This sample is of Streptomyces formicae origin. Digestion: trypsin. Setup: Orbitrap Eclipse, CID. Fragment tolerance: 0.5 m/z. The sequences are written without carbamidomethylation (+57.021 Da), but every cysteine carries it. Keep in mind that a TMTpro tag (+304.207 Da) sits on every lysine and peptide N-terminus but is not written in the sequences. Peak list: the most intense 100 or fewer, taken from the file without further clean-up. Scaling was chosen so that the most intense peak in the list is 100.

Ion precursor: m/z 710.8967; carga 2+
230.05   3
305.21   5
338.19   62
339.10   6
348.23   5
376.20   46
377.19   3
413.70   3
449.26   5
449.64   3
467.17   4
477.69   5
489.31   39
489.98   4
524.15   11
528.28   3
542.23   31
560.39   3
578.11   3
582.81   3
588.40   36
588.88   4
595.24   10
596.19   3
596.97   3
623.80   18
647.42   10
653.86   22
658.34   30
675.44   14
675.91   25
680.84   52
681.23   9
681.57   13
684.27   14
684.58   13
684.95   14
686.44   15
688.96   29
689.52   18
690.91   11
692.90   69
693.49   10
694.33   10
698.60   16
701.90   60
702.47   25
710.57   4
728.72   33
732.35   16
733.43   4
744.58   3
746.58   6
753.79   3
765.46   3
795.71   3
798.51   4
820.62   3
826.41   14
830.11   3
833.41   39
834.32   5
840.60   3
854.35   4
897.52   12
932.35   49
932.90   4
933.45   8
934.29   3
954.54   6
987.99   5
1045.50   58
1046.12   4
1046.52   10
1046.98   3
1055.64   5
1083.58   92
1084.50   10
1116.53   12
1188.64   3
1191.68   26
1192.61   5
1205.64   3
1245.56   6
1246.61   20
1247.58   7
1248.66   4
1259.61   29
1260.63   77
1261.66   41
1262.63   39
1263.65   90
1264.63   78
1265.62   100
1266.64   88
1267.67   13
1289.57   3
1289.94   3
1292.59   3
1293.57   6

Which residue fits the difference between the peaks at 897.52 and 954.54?
The spacing of 57.02 matches glycine (G), whose residue mass is 57.02.

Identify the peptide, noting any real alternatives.
1. AIVTHAGEYR, confident, 99%

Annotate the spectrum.
338.19 y2+ | 348.23 a1+ | 376.20 b1+ | 377.19 b1+ iso1 | 467.17 y3+ | 489.31 b2+ | 524.15 y4+ | 560.39 a3+ | 588.40 b3+ | 595.24 y5+ | 596.19 y5+ iso1 | 623.80 b9++ | 689.52 b4+ | 701.90 precursor-H2O++ | 732.35 y6+ | 733.43 y6+ iso1 | 798.51 a5+ | 826.41 b5+ | 833.41 y7+ | 834.32 y7+ iso1 | 897.52 b6+ | 932.35 y8+ | 954.54 b7+ | 1045.50 y9+ | 1055.64 a8+ | 1083.58 b8+ | 1084.50 b8+ iso1 | 1246.61 b9+ | 1247.58 b9+ iso1